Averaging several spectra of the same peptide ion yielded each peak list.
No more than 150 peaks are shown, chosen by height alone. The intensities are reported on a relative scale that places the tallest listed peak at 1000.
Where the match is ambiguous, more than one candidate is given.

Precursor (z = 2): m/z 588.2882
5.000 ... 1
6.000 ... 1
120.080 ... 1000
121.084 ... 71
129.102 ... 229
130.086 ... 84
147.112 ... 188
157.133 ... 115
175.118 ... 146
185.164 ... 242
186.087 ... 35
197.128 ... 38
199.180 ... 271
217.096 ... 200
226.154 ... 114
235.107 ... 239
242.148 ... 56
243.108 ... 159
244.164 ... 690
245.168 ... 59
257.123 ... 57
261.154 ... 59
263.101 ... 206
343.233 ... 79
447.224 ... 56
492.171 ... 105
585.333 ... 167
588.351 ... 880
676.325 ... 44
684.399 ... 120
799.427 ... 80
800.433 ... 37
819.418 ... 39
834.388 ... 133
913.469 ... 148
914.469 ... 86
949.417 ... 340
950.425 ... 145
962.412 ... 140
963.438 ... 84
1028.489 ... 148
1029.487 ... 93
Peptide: FDNDVNQVPK
Certainty: 0.99
Modified residues: none; Formula: C51H78N14O18; Matched intensity: 58%; Backbone bonds with an ion: 8 of 9; Protein match: Glucosamine-6-phosphate deaminase (nagB, P0A759)
What each peak is:
120.080 → F immonium
244.164 → y2
235.107 → a2
129.102 → y1-H2O
263.101 → b2
147.112 → y1
585.333 → y5
243.108 → int. NQ
1028.489 → y9
913.469 → y8
684.399 → y6
226.154 → y2-H2O
492.171 → b4
1029.487 → y9 isotope
914.469 → y8 isotope
130.086 → y1-NH3
799.427 → y7
343.233 → y3
121.084 → F immonium isotope
245.168 → y2 isotope
197.128 → int. VP
800.433 → y7 isotope

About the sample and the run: The sample was taken from Escherichia coli. MS2 fragmentation method: HCD.